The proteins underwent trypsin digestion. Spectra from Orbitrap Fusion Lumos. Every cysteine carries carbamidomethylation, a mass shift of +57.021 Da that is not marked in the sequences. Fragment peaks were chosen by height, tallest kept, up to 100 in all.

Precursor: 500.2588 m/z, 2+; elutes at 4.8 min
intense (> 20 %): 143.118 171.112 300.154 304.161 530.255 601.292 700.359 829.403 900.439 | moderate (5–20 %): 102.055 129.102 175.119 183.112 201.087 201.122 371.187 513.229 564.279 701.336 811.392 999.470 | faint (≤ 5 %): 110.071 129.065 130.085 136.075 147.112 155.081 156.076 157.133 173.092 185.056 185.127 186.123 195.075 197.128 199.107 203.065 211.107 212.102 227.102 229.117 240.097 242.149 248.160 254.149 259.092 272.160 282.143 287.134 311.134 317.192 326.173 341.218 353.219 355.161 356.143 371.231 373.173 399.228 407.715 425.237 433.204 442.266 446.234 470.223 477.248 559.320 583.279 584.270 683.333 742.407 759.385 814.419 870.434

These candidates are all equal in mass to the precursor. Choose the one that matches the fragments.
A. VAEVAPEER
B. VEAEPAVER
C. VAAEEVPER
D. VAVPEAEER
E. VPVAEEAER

(A)

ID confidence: 99%
Annotation: imm E at 102.055, a2 at 143.118, b2 at 171.112, internal AE-CO at 173.092, y1 at 175.119, internal PE-CO at 199.107, internal AE at 201.087, internal EV-CO at 201.122, internal EV-H2O at 211.107, internal PE at 227.102, internal EV at 229.117, internal EE at 259.092, a3 at 272.160, b3-H2O at 282.143, y2-NH3 at 287.134, b3 at 300.154, y2 at 304.161, internal PEE at 356.143, y3 at 433.204, y4-NH3 at 513.229, y4 at 530.255, y5-H2O at 583.279, y5-NH3 at 584.270, y5 at 601.292, y6-NH3 at 683.333, y6 at 700.359, y7-H2O at 811.392, y7 at 829.403, y8 at 900.439